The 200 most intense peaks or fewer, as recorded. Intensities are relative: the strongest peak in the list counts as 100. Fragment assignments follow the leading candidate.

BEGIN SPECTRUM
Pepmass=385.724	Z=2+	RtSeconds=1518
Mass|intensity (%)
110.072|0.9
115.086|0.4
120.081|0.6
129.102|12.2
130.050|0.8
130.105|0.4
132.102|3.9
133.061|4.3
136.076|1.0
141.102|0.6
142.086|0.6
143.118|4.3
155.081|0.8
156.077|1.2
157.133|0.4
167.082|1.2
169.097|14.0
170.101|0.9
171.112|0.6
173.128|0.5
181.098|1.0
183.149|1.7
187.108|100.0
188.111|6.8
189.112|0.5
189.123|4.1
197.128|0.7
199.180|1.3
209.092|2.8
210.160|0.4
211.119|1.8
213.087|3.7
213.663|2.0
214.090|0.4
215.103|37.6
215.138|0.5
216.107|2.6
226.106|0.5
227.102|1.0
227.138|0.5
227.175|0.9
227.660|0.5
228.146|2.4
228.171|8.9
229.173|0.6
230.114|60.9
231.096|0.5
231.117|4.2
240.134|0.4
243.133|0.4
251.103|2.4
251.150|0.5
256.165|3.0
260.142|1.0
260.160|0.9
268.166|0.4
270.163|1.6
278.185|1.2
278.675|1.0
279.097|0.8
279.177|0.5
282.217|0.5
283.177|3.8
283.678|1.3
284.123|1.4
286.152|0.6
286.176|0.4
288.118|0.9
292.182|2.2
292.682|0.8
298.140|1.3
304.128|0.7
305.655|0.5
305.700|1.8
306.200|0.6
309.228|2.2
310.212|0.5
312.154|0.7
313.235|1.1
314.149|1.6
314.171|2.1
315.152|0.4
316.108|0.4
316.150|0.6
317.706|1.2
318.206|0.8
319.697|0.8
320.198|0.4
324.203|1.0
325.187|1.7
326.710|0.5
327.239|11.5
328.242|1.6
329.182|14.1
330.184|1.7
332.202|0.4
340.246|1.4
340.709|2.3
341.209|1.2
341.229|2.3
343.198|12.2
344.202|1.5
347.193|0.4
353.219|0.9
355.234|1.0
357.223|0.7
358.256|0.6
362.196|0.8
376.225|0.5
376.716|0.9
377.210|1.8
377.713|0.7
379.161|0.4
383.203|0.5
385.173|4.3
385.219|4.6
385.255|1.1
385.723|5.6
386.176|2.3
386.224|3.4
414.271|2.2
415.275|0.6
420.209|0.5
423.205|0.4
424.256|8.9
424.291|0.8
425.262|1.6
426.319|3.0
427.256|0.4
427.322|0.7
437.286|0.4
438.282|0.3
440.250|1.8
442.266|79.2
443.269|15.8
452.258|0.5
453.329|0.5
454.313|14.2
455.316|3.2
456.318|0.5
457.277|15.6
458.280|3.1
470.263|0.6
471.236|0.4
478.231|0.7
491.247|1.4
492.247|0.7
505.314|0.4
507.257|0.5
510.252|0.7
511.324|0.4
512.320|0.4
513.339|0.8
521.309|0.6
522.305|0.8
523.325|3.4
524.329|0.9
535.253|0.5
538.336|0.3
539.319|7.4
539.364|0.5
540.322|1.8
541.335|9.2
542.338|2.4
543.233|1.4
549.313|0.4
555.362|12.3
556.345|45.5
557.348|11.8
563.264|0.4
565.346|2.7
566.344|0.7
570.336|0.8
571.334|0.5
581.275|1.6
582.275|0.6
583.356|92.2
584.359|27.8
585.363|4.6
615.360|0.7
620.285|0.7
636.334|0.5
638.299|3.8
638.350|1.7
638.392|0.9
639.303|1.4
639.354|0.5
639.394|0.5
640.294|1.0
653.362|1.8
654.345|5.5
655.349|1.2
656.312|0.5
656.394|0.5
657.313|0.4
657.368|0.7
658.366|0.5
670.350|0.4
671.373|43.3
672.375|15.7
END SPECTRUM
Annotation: y1+ (133.06), y2+ (230.11), y3+ (329.18), y4+ (457.28), y5+ (556.35), y5++ (278.68), y6+ (671.37), b2+ (215.10), b3+ (314.17), b4+ (442.27), b5+ (541.34), b6+ (638.39), b6++ (319.70), y2-NH3+ (213.09), y3-NH3+ (312.15), y4-NH3+ (440.25), y5-NH3+ (539.32), y5-NH3++ (270.16), y6-H2O+ (653.36), y6-NH3+ (654.35), b4-H2O+ (424.26), b5-H2O+ (523.33), a2+ (187.11), a3+ (286.18), a4+ (414.27), a5+ (513.34), prec-H2O++ (376.72), prec-NH3++ (377.21), prec++ (385.72), int. VP (197.13), int. VK (228.17), int. VKV (327.24), int. DVK (343.20), int. VKVP (424.29), a2+ isotope (188.11), a2+ 2nd isotope (189.11), y2-NH3+ isotope (214.09), b2+ isotope (216.11), int. VK isotope (229.17), y2+ isotope (231.12), y5++ isotope (279.18), b6++ isotope (320.20), int. VKV isotope (328.24), y3+ isotope (330.18), int. DVK isotope (344.20), prec-NH3++ isotope (377.71), prec++ isotope (386.22), a4+ isotope (415.28), b4-H2O+ isotope (425.26), b4+ isotope (443.27), y4+ isotope (458.28), b5-H2O+ isotope (524.33), y5-NH3+ isotope (540.32), b5+ isotope (542.34), y5+ isotope (557.35), b6+ isotope (639.39), y6-NH3+ isotope (655.35), y6+ isotope (672.38)
Top candidate: VDVKVPN
Reliability: 99%
Modified residues: none | Theoretical neutral mass: 769.4334 Da | Intensity explained: 64% | Cleavages seen: 6 of 6 | Order not shown by the fragments: none

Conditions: Sample details: run type: standard. Fragmentation mode: HCD. No biological sample was used; the peptides were synthesised.